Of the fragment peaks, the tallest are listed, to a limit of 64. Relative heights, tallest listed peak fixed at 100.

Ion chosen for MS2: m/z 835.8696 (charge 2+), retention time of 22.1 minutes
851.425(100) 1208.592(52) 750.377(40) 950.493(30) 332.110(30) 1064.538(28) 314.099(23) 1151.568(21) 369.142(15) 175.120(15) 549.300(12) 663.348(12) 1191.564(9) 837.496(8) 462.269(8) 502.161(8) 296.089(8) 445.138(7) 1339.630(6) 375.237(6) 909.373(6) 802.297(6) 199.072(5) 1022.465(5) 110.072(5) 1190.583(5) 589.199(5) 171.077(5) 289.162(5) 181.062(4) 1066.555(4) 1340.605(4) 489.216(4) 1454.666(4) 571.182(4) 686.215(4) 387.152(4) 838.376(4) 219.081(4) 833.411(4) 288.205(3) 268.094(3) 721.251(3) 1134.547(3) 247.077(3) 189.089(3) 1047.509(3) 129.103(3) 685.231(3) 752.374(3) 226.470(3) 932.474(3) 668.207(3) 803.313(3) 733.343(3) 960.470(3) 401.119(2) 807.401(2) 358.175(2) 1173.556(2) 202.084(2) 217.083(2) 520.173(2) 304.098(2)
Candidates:
#1 ESDMGSNVTSNSSSVR(me) (prob. 40%)
Peak annotations:
851.425(100)(y8) 1208.592(52)(y12) 750.377(40)(y7) 950.493(30)(y9) 332.110(30)(b3) 1064.538(28)(y10) 314.099(23)(b3-H2O) 1151.568(21)(y11) 369.142(15)(n/a) 175.120(15)(n/a) 549.300(12)(y5) 663.348(12)(y6) 1191.564(9)(y12-NH3) 837.496(8)(n/a) 462.269(8)(y4) 502.161(8)(b5-H2O) 296.089(8)(n/a) 445.138(7)(b4-H2O) 1339.630(6)(y13) 375.237(6)(y3) 909.373(6)(n/a) 802.297(6)(n/a) 199.072(5)(b2-H2O) 1022.465(5)(n/a) 110.072(5)(n/a) 1190.583(5)(y12-H2O) 589.199(5)(b6-H2O) 171.077(5)(n/a) 289.162(5)(n/a) 181.062(4)(n/a) 1066.555(4)(n/a) 1340.605(4)(n/a) 489.216(4)(n/a) 1454.666(4)(y14) 571.182(4)(n/a) 686.215(4)(n/a) 387.152(4)(n/a) 838.376(4)(n/a) 219.081(4)(int(DM-CO)) 833.411(4)(y8-H2O) 288.205(3)(y2) 268.094(3)(n/a) 721.251(3)(b7) 1134.547(3)(y11-NH3) 247.077(3)(int(DM)) 189.089(3)(a2) 1047.509(3)(y10-NH3) 129.103(3)(n/a) 685.231(3)(n/a) 752.374(3)(n/a) 226.470(3)(n/a) 932.474(3)(n/a) 668.207(3)(n/a) 803.313(3)(n/a) 733.343(3)(n/a) 960.470(3)(n/a) 401.119(2)(n/a) 807.401(2)(n/a) 358.175(2)(int(GSNV)) 1173.556(2)(n/a) 202.084(2)(int(SN)) 217.083(2)(b2) 520.173(2)(b5) 304.098(2)(int(DMG))

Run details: Proteins were proteolysed with trypsin. Fragment ions were generated by HCD.